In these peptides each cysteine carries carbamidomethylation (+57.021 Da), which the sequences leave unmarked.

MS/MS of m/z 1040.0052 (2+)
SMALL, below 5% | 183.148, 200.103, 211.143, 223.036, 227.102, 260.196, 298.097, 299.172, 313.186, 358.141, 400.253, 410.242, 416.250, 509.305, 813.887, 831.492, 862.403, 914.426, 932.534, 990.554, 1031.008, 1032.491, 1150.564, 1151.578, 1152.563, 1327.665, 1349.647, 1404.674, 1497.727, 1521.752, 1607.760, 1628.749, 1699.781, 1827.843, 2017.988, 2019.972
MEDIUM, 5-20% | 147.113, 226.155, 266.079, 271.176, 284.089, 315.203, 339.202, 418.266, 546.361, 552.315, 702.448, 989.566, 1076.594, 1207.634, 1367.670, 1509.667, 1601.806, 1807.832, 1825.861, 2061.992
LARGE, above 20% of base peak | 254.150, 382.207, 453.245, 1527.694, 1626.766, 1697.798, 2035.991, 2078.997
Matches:
- [Carbamyl]-PIQAVCCMSGTEGVKGTIK (prob. 85%)
PTMs: carbamylation on the N-terminus
Molecular formula: C85H147N25O29S3
Precursor mass error: -0.0 ppm
Bond coverage: 15 of 18
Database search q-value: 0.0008
Protein: Superoxide dismutase [Cu-Zn] (NEMVEDRAFT_v1g165732, A7S2P2)
Position in protein: 2-20
Protein's organism: Nematostella vectensis
Precursor neutral mass: 2077.996 Da
Explained peaks:
| m/z | ion |
|---|---|
| 147.11 | y1 |
| 260.20 | y2 |
| 418.27 | y4 |
| 546.36 | y5 |
| 702.45 | y7 |
| 831.49 | y8 |
| 932.53 | y9 |
| 989.57 | y10 |
| 1076.59 | y11 |
| 1207.63 | y12 |
| 1367.67 | y13 |
| 1527.69 | y14 |
| 1626.77 | y15 |
| 813.89 | y15^2 |
| 1697.80 | y16 |
| 1825.86 | y17 |
| 254.15 | b2 |
| 382.21 | b3 |
| 453.25 | b4 |
| 552.32 | b5 |
| 400.25 | y4-H2O |
| 1349.65 | y13-H2O |
| 226.16 | a2 |
| 1031.01 | prec-H2O^2 |
| 2079.00 | prec |
| 200.10 | int. QA |
| 299.17 | int. QAV |
| 313.19 | int. IQA |

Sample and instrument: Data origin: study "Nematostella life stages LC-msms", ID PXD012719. The material is from Nematostella vectensis. Peptides were generated by digestion with trypsin. The instrument in this experiment was Q Exactive. Fragments with a clear isotope pattern were recalculated as singly charged ions.